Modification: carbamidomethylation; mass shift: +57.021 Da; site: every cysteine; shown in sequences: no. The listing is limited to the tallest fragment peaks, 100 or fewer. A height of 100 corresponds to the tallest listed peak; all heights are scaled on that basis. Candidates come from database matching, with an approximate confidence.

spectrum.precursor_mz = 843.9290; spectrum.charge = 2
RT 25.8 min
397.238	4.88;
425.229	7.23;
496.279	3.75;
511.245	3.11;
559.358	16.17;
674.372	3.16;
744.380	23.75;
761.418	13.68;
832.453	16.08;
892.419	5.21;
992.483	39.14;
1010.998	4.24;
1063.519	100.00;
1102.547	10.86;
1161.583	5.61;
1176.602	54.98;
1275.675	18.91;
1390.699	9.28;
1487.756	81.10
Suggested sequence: AQPDVIACASDGILTR
Confidence in the match: 0.99
Molecular formula: C70H119N21O25S
Theoretical neutral mass: 1685.8407 Da
Error: +1.6 ppm
Intensity explained: 90%
Cleavages seen: 9 of 15
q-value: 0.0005
Peak annotations:
* 496.279 = int. PDVIA
* 511.245 = b_5
* 559.358 = y_5
* 744.380 = y_14++
* 761.418 = y_7
* 832.453 = y_8
* 992.483 = y_9
* 1063.519 = y_10
* 1176.602 = y_11
* 1275.675 = y_12
* 1390.699 = y_13
* 1487.756 = y_14

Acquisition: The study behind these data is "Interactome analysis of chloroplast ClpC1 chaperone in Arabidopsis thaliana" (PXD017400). The sample was taken from Arabidopsis thaliana. Experimental condition: material: rosette leaf, StrepTactin affinity eluate. For digestion, trypsin was used. The measurements were made on Q Exactive.